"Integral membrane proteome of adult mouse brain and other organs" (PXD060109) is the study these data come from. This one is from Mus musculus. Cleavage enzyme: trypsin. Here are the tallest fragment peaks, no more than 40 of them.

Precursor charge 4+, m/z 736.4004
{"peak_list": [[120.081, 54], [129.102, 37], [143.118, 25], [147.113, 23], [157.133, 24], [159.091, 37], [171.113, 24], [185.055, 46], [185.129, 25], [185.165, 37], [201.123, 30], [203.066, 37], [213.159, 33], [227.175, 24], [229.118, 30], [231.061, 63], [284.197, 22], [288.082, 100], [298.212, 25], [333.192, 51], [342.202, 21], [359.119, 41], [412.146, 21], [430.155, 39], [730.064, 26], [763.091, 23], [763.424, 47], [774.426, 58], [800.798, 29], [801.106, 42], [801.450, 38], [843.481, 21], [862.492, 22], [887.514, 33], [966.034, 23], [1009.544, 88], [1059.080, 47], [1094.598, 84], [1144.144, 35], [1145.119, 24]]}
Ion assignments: y1-H2O 129.102, int VA-CO 143.118, y1 147.113, int AI-CO 157.133, immonium W 159.091, int VA 171.113, int AI 185.129, int LV-CO 185.165, int VT 201.123, a2 203.066, int LV 213.159, int IL 227.175, b2 231.061, int LVA 284.197, b3 288.082, int AIL 298.212, y2 333.192, b4 359.119, b5-H2O 412.146, b5 430.155, y20+++ 730.064, y21+++ 763.091, y21+++ 13C 763.424, y15++ 843.481, y17++ 966.034, y18++ 1009.544, y19++ 1059.080, y20++ 1094.598
Rank 1: DDGAAILVAVSNMVQKIRVTTGVAAEWK, 90%
Modified residues: none; Chemical formula: C129H216N36O40S; Mass error: +1.0 ppm; Cleavages seen: 12 of 27; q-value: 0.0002; Observed mass: 2941.572 Da